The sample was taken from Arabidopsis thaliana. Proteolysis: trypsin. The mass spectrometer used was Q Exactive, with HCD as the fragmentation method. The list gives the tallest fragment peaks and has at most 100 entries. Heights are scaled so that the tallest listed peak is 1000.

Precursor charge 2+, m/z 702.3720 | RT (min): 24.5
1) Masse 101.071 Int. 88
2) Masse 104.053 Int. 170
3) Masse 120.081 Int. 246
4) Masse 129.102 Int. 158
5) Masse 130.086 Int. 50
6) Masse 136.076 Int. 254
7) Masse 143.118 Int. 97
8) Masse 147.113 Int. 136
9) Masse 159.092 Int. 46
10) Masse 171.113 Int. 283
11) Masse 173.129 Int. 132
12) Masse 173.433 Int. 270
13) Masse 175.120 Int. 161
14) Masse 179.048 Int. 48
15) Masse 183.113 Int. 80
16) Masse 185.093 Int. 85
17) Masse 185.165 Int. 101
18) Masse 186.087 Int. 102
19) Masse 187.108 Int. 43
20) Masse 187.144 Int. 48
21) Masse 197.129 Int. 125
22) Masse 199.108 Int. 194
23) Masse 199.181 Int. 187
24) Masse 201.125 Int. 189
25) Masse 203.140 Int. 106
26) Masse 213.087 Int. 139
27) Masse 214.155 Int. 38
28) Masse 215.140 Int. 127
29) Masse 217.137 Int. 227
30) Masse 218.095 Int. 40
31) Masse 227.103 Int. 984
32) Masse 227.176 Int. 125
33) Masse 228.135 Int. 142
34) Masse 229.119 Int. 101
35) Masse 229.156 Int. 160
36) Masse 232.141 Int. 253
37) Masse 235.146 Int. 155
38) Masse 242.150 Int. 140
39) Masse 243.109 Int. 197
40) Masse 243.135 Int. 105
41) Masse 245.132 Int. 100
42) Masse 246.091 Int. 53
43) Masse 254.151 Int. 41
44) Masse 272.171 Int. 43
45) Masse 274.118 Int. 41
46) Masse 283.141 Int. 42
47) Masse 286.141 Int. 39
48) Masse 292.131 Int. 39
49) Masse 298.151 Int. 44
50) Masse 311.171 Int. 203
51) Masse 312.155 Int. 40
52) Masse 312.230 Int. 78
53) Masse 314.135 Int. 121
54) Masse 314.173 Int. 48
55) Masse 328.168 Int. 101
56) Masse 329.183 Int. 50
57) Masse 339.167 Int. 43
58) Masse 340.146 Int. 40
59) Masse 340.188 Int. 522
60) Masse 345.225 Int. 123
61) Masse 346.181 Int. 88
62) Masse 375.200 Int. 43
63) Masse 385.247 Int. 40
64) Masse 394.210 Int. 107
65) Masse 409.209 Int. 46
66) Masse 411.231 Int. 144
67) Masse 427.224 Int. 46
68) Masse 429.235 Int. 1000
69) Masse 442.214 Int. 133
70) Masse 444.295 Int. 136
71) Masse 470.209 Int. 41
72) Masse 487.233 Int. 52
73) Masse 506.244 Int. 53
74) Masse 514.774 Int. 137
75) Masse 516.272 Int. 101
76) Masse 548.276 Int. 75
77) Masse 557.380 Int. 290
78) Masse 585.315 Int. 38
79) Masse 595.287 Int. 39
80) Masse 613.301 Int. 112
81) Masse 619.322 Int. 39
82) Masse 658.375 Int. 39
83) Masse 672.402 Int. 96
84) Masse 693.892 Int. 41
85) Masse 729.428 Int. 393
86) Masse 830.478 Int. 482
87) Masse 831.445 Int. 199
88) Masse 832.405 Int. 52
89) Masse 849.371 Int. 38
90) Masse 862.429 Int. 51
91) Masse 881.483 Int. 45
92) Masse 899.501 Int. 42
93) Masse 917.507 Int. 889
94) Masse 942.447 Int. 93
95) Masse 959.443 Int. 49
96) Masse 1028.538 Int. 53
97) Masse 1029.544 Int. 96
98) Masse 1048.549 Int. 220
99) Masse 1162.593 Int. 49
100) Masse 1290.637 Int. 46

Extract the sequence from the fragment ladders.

For the precursor at m/z 702.3720 in charge state 2+, the neutral mass is 1402.729 Da.

From a start of water plus a proton (19.018), the y ions read from the C-terminal end:
y1 175.120: +156.102 = R
y2 232.141: +57.021 = G
y3 345.225: +113.084 = L/I
y4 444.295: +99.070 = V
y5 557.380: +113.085 = L/I
y6 672.402: +115.022 = D
y7 729.428: +57.026 = G
y8 830.478: +101.050 = T
y9 917.507: +87.029 = S
y10 1048.549: +131.042 = M
y11 1162.593: +114.044 = N
y ion 1290.637: +128.044 = a gap, perhaps Q, or A + G
The whole peptide (MH+) lies 113.10 above the last y ion, matching L/I

Reading the b ions from the N-terminus, with a proton (1.007) as the start:
b2 171.113: +170.106 = a gap, perhaps A + V, or G + L/I
b3 242.150: +71.037 = A
b5 487.233: +245.083 = a gap, perhaps M + N

b 171.113 plus y 1290.637 differs from the neutral mass plus two protons by 57.01 = G

The matched peptide reads IGANMSTGDIVIGR and has a calculated mass of 1402.724 Da. Caveat: nothing in these steps tells L from I.

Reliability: 0.99
Ion assignments: imm M 104.05, a2 143.12, b2 171.11, y1 175.12, a3 214.16, y2 232.14, b3 242.15, internal-GAN 243.11, internal-GDI 286.14, b4-17 339.17, y3 345.23, y4 444.30, b5-17 470.21, b5 487.23, y5 557.38, y6 672.40, y7 729.43, y8 830.48, y9-18 899.50, y9 917.51, b10-18 942.45, y10 1048.55, y11 1162.59, y13 1290.64